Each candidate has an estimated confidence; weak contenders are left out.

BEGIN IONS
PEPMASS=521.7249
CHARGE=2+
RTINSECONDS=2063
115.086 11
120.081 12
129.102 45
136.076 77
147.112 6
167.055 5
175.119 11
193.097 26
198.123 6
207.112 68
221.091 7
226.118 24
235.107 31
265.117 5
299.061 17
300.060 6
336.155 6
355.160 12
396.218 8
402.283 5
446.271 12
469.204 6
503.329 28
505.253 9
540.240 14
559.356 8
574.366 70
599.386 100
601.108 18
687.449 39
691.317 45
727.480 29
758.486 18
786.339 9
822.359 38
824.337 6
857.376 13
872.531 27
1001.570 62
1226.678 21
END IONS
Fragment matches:
- 175.119: y1 +R
- 505.253: y4 +C[Carbamidomethyl]GL
- 691.317: y6 +GE
- 822.359: y7 +M
- 221.091: b2 +GY
- 193.097: a2
- 136.076: immonium Y
Proposed peptide: GYMGEC[Carbamidomethyl]GLR, 99%
Modifications: carbamidomethylation on C6 | Molecular formula: C42H67N13O14S2 | Theoretical neutral mass: 1041.4372 Da | Precursor error: -1.9 ppm | Bond coverage: 4 of 8 | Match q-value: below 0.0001 | Residues whose order the peaks leave open: G1-Y2, G4-E5, C6-L8

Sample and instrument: The sample was prepared from Schistosoma mansoni. Experimental condition: material: esophageal fragment of adult worm; time: adult, 45 days after mouse infection. The proteins had been digested by trypsin. Acquired on Q Exactive HF.